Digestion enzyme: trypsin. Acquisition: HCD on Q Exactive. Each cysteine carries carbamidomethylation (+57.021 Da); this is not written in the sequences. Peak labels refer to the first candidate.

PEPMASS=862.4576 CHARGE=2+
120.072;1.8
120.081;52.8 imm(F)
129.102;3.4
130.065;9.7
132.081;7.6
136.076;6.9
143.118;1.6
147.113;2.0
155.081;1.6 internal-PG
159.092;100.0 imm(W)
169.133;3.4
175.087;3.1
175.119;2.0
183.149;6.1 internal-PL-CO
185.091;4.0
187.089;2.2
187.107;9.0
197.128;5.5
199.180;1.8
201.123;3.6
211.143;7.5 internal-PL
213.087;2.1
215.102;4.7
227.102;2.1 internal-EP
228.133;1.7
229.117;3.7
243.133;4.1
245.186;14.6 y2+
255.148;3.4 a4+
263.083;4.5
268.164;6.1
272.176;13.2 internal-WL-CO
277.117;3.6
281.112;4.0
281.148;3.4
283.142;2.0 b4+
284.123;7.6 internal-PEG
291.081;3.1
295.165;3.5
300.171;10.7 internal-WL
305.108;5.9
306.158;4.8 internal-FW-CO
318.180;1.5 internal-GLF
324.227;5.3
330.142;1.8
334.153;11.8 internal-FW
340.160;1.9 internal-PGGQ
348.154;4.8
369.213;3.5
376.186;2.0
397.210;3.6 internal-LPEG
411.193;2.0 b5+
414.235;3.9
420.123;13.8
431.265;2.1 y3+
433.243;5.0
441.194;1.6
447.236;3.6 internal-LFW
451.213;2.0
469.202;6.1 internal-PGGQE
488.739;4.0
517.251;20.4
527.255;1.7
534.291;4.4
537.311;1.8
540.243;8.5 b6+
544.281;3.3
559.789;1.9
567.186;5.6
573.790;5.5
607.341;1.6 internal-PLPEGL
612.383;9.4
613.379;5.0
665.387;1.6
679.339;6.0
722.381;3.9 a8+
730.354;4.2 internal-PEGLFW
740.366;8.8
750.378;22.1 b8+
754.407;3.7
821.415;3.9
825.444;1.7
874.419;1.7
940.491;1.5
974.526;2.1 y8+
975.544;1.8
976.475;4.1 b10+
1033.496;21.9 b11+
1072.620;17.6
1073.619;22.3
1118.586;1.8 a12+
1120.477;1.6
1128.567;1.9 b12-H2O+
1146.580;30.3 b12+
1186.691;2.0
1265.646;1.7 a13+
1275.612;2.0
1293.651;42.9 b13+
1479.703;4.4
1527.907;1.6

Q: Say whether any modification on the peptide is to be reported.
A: No modification to report.

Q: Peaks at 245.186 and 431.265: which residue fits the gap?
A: Gap of 186.079 observed, consistent with residue mass 186.079 for tryptophan (W).

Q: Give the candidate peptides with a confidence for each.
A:
1. APGGQEPLPEGLFWLL, confident

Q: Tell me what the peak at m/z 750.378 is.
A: m/z 750.378 = b8+; the first 8 residues (APGGQEPL), charge 1+.

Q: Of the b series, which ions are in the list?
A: b4, b5, b6, b8, b10, b11, b12 and b13.